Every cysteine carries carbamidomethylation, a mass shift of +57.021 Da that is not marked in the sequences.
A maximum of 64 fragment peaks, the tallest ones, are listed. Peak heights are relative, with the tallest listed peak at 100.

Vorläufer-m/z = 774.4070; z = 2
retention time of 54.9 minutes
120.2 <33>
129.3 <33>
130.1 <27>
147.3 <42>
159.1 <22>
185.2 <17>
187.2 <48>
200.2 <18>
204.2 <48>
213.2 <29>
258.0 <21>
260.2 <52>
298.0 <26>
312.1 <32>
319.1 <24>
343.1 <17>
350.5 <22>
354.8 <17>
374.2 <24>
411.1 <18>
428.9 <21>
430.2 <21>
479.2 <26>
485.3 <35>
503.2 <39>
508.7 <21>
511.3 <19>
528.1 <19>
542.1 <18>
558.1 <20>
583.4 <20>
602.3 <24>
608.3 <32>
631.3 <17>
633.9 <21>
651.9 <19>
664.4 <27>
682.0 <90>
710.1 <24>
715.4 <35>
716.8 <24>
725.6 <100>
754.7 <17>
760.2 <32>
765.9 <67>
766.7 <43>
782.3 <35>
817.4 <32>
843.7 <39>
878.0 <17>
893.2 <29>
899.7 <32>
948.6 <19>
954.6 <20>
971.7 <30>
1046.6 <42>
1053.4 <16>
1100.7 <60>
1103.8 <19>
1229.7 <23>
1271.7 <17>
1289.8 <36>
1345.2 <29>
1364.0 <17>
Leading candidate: SIRPEGLISFEDGK
P(correct): 90%
Modified residues: none
Molecular formula: C68H110N18O23
Error: +0.2 ppm
Matched intensity: 22%
Protein: MucR family transcriptional regulator (KEC54_00640, A0AAX3WF34)
Protein positions: 69-82
Observed mass: 1546.799 Da
Labelled peaks:
120.2 <33> (imm. F)
129.3 <33> (y1-H2O)
130.1 <27> (?)
147.3 <42> (y1)
159.1 <22> (?)
185.2 <17> (?)
187.2 <48> (?)
200.2 <18> (?)
204.2 <48> (y2)
213.2 <29> (?)
258.0 <21> (?)
260.2 <52> (?)
298.0 <26> (?)
312.1 <32> (?)
319.1 <24> (y3)
343.1 <17> (?)
350.5 <22> (?)
354.8 <17> (?)
374.2 <24> (?)
411.1 <18> (?)
428.9 <21> (?)
430.2 <21> (y4-H2O)
479.2 <26> (?)
485.3 <35> (?)
503.2 <39> (?)
508.7 <21> (?)
511.3 <19> (?)
528.1 <19> (?)
542.1 <18> (?)
558.1 <20> (?)
583.4 <20> (b5)
602.3 <24> (?)
608.3 <32> (?)
631.3 <17> (?)
633.9 <21> (?)
651.9 <19> (?)
664.4 <27> (y6-H2O)
682.0 <90> (?)
710.1 <24> (?)
715.4 <35> (?)
716.8 <24> (?)
725.6 <100> (?)
754.7 <17> (?)
760.2 <32> (?)
765.9 <67> (parent-H2O 2+)
766.7 <43> (?)
782.3 <35> (?)
817.4 <32> (?)
843.7 <39> (?)
878.0 <17> (?)
893.2 <29> (?)
899.7 <32> (?)
948.6 <19> (y9-NH3)
954.6 <20> (?)
971.7 <30> (?)
1046.6 <42> (?)
1053.4 <16> (?)
1100.7 <60> (b10)
1103.8 <19> (?)
1229.7 <23> (b11)
1271.7 <17> (?)
1289.8 <36> (?)
1345.2 <29> (?)
1364.0 <17> (?)

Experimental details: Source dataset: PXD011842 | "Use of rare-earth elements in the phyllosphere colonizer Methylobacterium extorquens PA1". The sample is from Methylorubrum extorquens PA1. The sample: strain: PA1; material: bacterial cells. Protein cleavage by trypsin. Instrument: Orbitrap Fusion, HCD. Fragment tolerance: 0.5 m/z.